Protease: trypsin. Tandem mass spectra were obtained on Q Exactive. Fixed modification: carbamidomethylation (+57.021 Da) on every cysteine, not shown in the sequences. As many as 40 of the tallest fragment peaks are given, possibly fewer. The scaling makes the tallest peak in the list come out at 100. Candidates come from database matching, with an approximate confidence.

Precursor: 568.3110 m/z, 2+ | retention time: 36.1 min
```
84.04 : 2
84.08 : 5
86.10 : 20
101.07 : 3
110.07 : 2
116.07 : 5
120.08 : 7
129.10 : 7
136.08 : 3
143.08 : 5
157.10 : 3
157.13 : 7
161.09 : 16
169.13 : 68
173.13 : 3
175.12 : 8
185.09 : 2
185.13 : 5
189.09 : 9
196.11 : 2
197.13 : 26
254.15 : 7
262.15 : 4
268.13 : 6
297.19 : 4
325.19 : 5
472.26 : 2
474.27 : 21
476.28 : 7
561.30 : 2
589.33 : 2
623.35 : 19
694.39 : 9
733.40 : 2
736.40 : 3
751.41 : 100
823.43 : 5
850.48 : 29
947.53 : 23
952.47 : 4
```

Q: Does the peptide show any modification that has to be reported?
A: Modifications to report: none.

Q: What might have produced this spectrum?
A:
#1 TSPVGAFTLSR, 0.99

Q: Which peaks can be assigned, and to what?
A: {"751.41": "y7", "169.13": "int PV-CO", "850.48": "y8", "197.13": "int PV", "947.53": "y9", "474.27": "y9^2", "86.10": "imm. L/I", "623.35": "y5", "161.09": "a2", "189.09": "b2", "694.39": "y6", "175.12": "y1", "476.28": "y4", "254.15": "int PVG", "129.10": "int VG-CO", "120.08": "imm. F", "268.13": "b3-H2O", "325.19": "int PVGA", "262.15": "y2", "157.10": "int VG", "472.26": "int PVGAF", "185.09": "int SP", "733.40": "y7-H2O"}
Apparently also in the isolation window: LAESFETALR/2 at m/z 568.80, with b2 185.13, y5 589.33, y6 736.40, y7 823.43, y8 952.47